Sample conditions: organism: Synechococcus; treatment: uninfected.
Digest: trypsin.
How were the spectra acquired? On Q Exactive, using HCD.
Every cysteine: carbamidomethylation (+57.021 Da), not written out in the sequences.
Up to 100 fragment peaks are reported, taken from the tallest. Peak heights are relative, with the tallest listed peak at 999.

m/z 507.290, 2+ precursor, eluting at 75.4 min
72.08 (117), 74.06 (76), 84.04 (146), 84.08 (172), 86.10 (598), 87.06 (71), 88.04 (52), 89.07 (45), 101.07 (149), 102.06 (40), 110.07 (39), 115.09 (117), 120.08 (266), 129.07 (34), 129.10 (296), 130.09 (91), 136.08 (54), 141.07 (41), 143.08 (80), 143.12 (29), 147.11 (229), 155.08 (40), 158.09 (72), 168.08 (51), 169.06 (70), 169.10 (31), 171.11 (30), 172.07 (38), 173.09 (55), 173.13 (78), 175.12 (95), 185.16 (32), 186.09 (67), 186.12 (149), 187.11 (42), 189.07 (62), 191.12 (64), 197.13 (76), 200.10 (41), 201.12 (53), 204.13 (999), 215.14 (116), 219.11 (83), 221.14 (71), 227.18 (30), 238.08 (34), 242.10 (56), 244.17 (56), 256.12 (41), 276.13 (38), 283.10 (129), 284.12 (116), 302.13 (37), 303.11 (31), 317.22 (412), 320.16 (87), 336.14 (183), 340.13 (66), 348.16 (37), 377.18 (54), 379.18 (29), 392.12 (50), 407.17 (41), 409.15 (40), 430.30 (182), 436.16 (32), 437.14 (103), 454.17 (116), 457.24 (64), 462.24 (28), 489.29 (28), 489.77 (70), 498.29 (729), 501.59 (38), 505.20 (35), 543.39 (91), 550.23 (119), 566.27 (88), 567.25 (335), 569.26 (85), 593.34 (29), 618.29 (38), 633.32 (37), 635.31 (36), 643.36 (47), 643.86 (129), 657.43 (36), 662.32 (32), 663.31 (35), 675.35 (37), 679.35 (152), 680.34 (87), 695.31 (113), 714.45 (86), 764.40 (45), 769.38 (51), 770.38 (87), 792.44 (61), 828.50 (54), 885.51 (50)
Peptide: QGNGNLLIGK
Confidence: 99%
Molecular formula: C43H76N14O14
Share of listed intensity explained: 59%
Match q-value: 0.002
Termini: one end was not made by the enzyme
Ions assigned: immonium Q-NH3 at 84.04 | immonium K-NH3 at 84.08 | immonium L/I at 86.10 | immonium N at 87.06 | a1 at 101.07 | y1-H2O at 129.10 | y1-NH3 at 130.09 | IG-CO internal at 143.12 | y1 at 147.11 | a2 at 158.09 | b2-H2O at 168.08 | b2-NH3 at 169.06 | IG internal at 171.11 | GN internal at 172.07 | b2 at 186.09 | y2-H2O at 186.12 | y2-NH3 at 187.11 | y2 at 204.13 | LL internal at 227.18 | b3-NH3 at 283.10 | y3 at 317.22 | b4-NH3 at 340.13 | y4 at 430.30 | b5-NH3 at 454.17 | parent-H2O 2+ at 498.29 | y5 at 543.39 | b6-H2O at 566.27 | b6-NH3 at 567.25 | y6 at 657.43 | b7-H2O at 679.35 | y7 at 714.45 | b8-H2O at 792.44 | y8 at 828.50 | y9 at 885.51